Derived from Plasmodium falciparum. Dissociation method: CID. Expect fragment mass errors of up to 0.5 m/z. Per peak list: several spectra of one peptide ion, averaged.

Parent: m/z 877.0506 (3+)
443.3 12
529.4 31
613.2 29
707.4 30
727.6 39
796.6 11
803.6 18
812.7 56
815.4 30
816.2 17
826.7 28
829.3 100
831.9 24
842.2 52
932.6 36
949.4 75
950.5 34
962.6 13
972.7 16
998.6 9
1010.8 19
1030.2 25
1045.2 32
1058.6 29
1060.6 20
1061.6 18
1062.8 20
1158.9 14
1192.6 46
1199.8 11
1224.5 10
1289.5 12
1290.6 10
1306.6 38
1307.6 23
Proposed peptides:
1. VDDIKKENDS[Phospho]VNNEQNNSSGNTK | 95%
Molecular formula: C100H166N33O48P | Backbone bonds with an ion: 9 of 22 | Residues the ladder does not order: V1-I4, K6-D9, N13-E14, Q15-N16, N17-S18, S19-K23
Peak identities:
| m/z | ion |
|---|---|
| 443.3 | b4 |
| 529.4 | b9++ |
| 613.2 | b10++ or b11-H3PO4++ |
| 707.4 | y7 |
| 727.6 | b13-H3PO4++ |
| 831.9 | b14-H2O++ |
| 949.4 | y9 |
| 950.5 | y9 13C |
| 1030.2 | y18++ |
| 1045.2 | y19-H3PO4++ |
| 1060.6 | y10-H2O |
| 1062.8 | b18++ |
| 1192.6 | y11 |
| 1224.5 | b10 |
| 1289.5 | y12-NH3 |
| 1290.6 | y12-NH3 13C |
| 1306.6 | y12 |
| 1307.6 | y12 13C |